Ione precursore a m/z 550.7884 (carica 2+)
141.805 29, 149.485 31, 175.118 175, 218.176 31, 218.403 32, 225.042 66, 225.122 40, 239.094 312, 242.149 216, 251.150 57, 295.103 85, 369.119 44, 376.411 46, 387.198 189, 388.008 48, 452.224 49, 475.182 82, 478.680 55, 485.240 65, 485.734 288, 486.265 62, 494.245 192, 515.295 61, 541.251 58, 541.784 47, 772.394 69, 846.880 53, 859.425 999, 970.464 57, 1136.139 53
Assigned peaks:
175.12  y1
225.12  b2-NH3
242.15  b2
387.20  y3
485.24  y8-H2O 2+
485.73  y8-NH3 2+
494.25  y8 2+
515.30  y4
541.78  precursor-H2O 2+
772.39  y6
859.43  y7
970.46  y8-NH3
Peptide matches:
1) IQSQEKPDR - almost certain, 99%
Modified residues: none | Theoretical neutral mass: 1099.5622 Da | Explained intensity: 67% | Bond coverage: 6 of 8 | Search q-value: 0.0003 | Source protein: Aspartate--tRNA ligase, cytoplasmic (DARS1, P14868) | Observed mass: 1099.562 Da | Peptide ends: one end was not made by the enzyme

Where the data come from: Taxon: Homo sapiens. Recorded for this sample: strain: HCT116; material: cells; treatment: doxorubicin and biotin; dose: doxorubicin 1 µM; biotin 50 µM; time: 24 h; medium: McCoy's 5A with dialyzed FBS; extract: streptavidin enrichment of biotinylated proteins. Protein cleavage by trypsin. MS instrument: Q Exactive. Charge deconvolution was applied to those fragments whose charge was readable.